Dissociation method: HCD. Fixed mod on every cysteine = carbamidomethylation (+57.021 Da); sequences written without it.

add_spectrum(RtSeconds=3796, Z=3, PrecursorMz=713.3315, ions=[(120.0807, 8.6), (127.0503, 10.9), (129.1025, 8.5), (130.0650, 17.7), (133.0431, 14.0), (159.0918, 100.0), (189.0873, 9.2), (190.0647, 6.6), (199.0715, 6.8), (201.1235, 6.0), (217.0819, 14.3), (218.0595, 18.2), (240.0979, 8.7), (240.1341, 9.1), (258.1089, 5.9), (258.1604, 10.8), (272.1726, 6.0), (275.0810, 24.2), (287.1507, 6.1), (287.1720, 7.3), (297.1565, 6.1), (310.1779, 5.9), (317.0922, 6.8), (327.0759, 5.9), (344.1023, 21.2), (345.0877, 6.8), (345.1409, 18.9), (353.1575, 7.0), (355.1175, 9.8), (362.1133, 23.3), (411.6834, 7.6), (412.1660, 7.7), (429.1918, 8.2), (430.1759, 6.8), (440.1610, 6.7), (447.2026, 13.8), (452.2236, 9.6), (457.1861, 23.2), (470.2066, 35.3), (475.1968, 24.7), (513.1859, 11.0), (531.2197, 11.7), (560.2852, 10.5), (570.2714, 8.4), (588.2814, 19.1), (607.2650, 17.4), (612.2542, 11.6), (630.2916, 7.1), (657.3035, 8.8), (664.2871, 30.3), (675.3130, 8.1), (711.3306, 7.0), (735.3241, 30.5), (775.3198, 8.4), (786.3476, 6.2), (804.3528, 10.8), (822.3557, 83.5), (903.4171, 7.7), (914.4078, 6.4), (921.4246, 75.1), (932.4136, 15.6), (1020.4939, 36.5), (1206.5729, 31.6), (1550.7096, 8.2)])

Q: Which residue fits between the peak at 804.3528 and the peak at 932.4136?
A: Between the peaks lies a gap of 128.0608, matching glutamine (Q), for which the residue mass is 128.0586.

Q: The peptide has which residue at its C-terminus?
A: Lysine, i.e. K.

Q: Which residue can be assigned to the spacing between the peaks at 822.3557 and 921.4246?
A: The gap amounts to 99.0689; the matching residue is valine (V) at residue mass 99.0684.

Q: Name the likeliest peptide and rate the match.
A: CGGSLISEQWVVSAGHCYK
Confidence: 99%

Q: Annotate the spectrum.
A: 129.1025 [y1-18]; 133.0431 [a1]; 159.0918 [immonium W]; 189.0873 [internal-SE-28]; 190.0647 [a2]; 199.0715 [internal-SE-18]; 201.1235 [internal-SL]; 217.0819 [internal-SE]; 218.0595 [b2]; 240.0979 [internal-EQ-18]; 258.1089 [internal-EQ]; 275.0810 [b3]; 310.1779 [y2]; 344.1023 [b4-18]; 345.1409 [internal-SEQ]; 353.1575 [internal-SAGH]; 355.1175 [internal-GHC]; 362.1133 [b4]; 411.6834 [y7^2+]; 447.2026 [a5]; 457.1861 [b5-18]; 470.2066 [y3]; 475.1968 [b5]; 531.2197 [internal-SEQW]; 560.2852 [a6]; 570.2714 [b6-18]; 588.2814 [b6]; 607.2650 [y4]; 657.3035 [b7-18]; 664.2871 [y5]; 675.3130 [b7]; 735.3241 [y6]; 786.3476 [b8-18]; 804.3528 [b8]; 822.3557 [y7]; 903.4171 [y8-18]; 914.4078 [b9-18]; 921.4246 [y8]; 932.4136 [b9]; 1020.4939 [y9]; 1206.5729 [y10]; 1550.7096 [y13]

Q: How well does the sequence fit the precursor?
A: The calculated value is m/z 713.3313, and the resulting error is +0.3 ppm.

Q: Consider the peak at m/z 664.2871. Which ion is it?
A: Identity of m/z 664.2871: y5 - the last 5 residues (GHCYK), charge 1+.

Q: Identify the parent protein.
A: Trypsin-2 (PRSS2, P07478), residues 48 to 66 (shared; other genes: 1).